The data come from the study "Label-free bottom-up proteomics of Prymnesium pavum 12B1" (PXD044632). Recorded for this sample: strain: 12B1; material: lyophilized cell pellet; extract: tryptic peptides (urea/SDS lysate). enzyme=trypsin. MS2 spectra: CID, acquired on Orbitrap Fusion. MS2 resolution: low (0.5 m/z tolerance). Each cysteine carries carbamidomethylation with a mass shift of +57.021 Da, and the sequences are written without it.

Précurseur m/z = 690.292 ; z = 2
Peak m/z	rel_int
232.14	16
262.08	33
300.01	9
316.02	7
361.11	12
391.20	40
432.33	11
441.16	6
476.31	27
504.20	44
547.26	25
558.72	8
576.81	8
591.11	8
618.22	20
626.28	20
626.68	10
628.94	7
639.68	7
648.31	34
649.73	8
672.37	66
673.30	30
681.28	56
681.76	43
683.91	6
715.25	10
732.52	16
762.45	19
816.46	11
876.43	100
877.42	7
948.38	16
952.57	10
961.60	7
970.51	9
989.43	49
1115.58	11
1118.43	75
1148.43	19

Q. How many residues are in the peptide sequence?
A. 12 amino acid residues.

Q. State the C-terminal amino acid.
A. The residue is arginine (R).

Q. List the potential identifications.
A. TCEINNTDAEGR
P(correct): 99%
Also possible: none close

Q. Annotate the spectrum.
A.
ion	m/z
y2+ +GR	232.14
y3+ +E	361.11
y4+ +A	432.33
y5+ +D	547.26
y6+ +T	648.31
y7+ +N	762.45
y8+ +N	876.43
y9+ +I	989.43
y10+ +E	1118.43
y11++ +C	639.68
b2+ +TC	262.08
b3+ +E	391.20
b4+ +I	504.20
b5+ +N	618.22
b8+ +NTD	948.38
b10+ +AE	1148.43
b6-NH3+	715.25
a4+	476.31
parent-H2O++	681.28
y8+ isotope	877.42

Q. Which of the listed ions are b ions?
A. b2, b3, b4, b5, b8 and b10.

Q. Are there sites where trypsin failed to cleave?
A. None present.

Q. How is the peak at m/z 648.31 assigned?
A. m/z: 648.31 | Ion: y6+ | Description: the last 6 residues (TDAEGR), charge 1+